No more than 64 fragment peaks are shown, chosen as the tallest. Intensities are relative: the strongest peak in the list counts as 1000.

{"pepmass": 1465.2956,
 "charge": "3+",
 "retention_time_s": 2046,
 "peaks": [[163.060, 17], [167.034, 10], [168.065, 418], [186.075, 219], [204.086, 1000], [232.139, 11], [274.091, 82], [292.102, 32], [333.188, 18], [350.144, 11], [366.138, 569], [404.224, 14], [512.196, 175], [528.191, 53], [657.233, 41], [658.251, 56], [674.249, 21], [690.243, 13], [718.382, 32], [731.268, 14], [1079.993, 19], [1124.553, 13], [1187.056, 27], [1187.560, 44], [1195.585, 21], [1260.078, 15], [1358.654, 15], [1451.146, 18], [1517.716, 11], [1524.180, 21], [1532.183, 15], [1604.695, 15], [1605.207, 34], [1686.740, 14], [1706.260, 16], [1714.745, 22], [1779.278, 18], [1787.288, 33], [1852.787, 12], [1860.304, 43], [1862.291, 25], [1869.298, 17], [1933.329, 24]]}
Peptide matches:
- ITPNNNGTYAC[+57.0215]FVSNLATGR, glycosylated (about 2223 Da of glycan, composition uncertain), taking the precursor as the M+1 isotope peak | 90%
Annotated peaks: 232.139 is y2, 333.188 is y3, 404.224 is y4, 718.382 is y7, 1124.553 is y10, 1195.585 is y11, 1358.654 is y12, 168.065 is oxonium HexNAc-2H2O, 186.075 is oxonium HexNAc-H2O, 204.086 is oxonium HexNAc, 366.138 is oxonium HexHexNAc, 512.196 is oxonium HexHexNAcFuc, 528.191 is oxonium Hex2HexNAc, 1187.056 is Y1^2+, 1260.078 is Y1+Fuc^2+, 1187.560 is Y1^2+ isotope

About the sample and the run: Digestion enzyme: trypsin. Fragmentation by HCD.